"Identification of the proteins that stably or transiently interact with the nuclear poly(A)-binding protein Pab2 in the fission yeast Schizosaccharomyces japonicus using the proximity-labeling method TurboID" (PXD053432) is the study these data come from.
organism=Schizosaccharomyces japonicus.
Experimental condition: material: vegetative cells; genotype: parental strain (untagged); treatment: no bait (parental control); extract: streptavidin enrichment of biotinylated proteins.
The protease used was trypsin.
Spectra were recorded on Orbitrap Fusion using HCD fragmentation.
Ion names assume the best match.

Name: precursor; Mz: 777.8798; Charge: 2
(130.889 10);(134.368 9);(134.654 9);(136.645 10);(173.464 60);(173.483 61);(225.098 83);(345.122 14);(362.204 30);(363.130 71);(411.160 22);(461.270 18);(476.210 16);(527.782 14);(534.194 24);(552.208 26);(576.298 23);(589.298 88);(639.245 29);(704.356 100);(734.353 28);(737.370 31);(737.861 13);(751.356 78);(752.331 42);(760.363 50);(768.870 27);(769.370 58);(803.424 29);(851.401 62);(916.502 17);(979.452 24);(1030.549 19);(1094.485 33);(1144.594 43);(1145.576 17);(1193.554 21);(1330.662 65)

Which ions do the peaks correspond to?
362.204 [y3 +TNK], 461.270 [y4 +V], 576.298 [y5 +D], 704.356 [y7 +GA], 803.424 [y8 +V], 916.502 [y9 +L], 1030.549 [y10 +N], 1144.594 [y12 +GG], 1330.662 [y14 +GE], 734.353 [y15^2+ +H], 225.098 [b2 +SH], 411.160 [b4 +GE], 639.245 [b7 +GGN], 752.331 [b8 +L], 851.401 [b9 +V], 979.452 [b11 +GA], 1094.485 [b12 +D], 1193.554 [b13 +V], 768.870 [precursor-H2O^2+], 769.370 [precursor-NH3^2+]

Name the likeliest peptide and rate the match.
{"SHGEGGNLVGADVTNK": 0.99}

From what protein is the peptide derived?
orotate phosphoribosyltransferase (ura5, B6JWC0), residues 103 to 118.

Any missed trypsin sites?
No site was missed.

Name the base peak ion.
At m/z 704.356 the ion is y7, which denotes the last 7 residues (GADVTNK), charge 1+.